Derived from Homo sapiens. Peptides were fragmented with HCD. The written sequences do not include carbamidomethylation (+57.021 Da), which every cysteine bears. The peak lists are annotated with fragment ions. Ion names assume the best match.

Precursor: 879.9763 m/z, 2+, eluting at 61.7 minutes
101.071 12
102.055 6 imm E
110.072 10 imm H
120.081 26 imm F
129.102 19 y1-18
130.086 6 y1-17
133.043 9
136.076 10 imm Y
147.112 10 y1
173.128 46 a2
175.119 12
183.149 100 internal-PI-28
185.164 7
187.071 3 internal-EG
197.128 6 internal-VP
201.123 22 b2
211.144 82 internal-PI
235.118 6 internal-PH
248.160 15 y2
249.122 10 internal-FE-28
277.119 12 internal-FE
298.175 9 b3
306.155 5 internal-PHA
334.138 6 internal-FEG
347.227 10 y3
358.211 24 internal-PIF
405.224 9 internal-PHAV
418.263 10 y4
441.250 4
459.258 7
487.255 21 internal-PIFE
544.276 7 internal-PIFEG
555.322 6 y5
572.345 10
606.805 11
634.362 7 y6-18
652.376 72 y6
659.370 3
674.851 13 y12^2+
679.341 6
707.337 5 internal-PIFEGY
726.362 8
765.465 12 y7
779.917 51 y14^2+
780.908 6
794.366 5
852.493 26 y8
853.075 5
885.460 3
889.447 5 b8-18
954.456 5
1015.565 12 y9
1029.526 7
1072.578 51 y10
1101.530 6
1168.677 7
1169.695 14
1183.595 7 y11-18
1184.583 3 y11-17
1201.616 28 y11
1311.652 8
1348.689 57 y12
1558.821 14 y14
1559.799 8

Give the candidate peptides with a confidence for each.
TVPIFEGYSLPHAVTK (confident)